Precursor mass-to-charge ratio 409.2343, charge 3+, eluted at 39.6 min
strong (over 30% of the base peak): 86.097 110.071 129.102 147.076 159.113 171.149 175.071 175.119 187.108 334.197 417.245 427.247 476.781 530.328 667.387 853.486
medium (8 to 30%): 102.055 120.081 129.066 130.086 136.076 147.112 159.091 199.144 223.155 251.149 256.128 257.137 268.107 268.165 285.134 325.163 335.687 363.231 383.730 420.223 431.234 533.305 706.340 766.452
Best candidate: SSVVSVHLIER, firm, 99%
PTMs: none; Molecular formula: C53H92N16O17; Error: -1.3 ppm; Share of listed intensity explained: 73%; Bonds covered: 8 of 10; Order taken from the database: I9-E10
What each peak is:
- y1, 175.12
- y3, 417.25
- y4, 530.33
- y5, 667.39
- y5(2+), 334.20
- y6, 766.45
- y6(2+), 383.73
- y7, 853.49
- y7(2+), 427.25
- y8(2+), 476.78
- b2, 175.07
- b3-H2O, 256.13
- a2, 147.08
- int. SV-CO, 159.11
- int. VV-CO, 171.15
- int. SV, 187.11
- int. VV, 199.14
- int. HL-CO, 223.16
- int. HL, 251.15
- immonium L/I, 86.10
- immonium E, 102.06
- immonium H, 110.07

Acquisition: organism=Xenopus laevis. Proteins trypsin-digested overnight, desalted on ZipTip C18; nanoLC (50 cm PepMap C18, 98 min gradient) on Q Exactive Plus, full scan 70,000 resolution, HCD Top20 data-dependent MS/MS. Proteolytic enzyme: trypsin. Spectrometer: Q Exactive Plus.